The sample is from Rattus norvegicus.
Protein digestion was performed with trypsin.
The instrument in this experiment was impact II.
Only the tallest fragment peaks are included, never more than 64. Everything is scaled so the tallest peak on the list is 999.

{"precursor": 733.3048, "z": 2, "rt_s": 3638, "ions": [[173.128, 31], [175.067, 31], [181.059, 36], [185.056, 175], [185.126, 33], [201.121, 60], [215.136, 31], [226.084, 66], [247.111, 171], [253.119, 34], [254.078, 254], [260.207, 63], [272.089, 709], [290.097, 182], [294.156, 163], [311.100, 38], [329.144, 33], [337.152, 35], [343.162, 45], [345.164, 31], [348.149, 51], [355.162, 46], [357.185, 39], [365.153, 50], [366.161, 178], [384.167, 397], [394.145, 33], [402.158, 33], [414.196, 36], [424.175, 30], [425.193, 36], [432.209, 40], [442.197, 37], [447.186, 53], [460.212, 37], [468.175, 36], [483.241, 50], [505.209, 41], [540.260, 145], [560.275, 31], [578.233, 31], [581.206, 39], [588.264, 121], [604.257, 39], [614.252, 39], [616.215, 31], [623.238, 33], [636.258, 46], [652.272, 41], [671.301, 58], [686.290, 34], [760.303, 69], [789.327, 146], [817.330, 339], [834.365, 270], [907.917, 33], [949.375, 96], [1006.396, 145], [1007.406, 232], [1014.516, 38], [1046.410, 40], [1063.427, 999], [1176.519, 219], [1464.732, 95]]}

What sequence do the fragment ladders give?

Precursor m/z 733.3048, charge 2+, neutral mass 1464.595 Da.

The y ladder begins at 19.018 (water plus a proton) and is read from the C-terminus:
y2 247.111: +228.093 = a gap that may be D + L/I, or E + V, or M + P, or N + N (this step gives no order)
y3 384.167: +137.056 = H
y4 483.241: +99.074 = V
y5 540.260: +57.019 = G
y6 671.301: +131.041 = M
y7 834.365: +163.064 = Y
y8 949.375: +115.010 = D
y9 1006.396: +57.021 = G
y10 1063.427: +57.031 = G
y11 1176.519: +113.092 = L/I
Spacing between the final y ion and MH+: 289.08 = a gap that may be C + W (this step gives no order)

b ions: N-terminus first, starting mass one proton (1.007):
b ion 290.097: +289.090 = a gap that may be C + W (this step gives no order)
b ion 460.212: +170.115 = a gap that may be A + V, or G + L/I (this step gives no order)

Reading, N- to C-terminus: (289.090 Da)LGGDYMGVH(228.093 Da) (unresolved stretches are given as masses). Mass does not tell L from I, so L stands for either.

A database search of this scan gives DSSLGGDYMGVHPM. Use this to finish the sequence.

Gap 289.090 -> DSS (289.091)
Gap 228.093 -> PM (228.093)
Peptide mass: 1464.601 Da (calculated).

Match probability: 0.99
Assigned peaks:
247.111 → y2
384.167 → y3
483.241 → y4
540.260 → y5
671.301 → y6
834.365 → y7
949.375 → y8
1006.396 → y9
1063.427 → y10
1176.519 → y11
290.097 → b3
460.212 → b5
366.161 → y3-18
185.056 → b2-18
272.089 → b3-18
442.197 → b5-18
614.252 → b7-18
432.209 → a5
294.156 → internal-GVH
343.162 → internal-LGGD
425.193 → internal-MGVH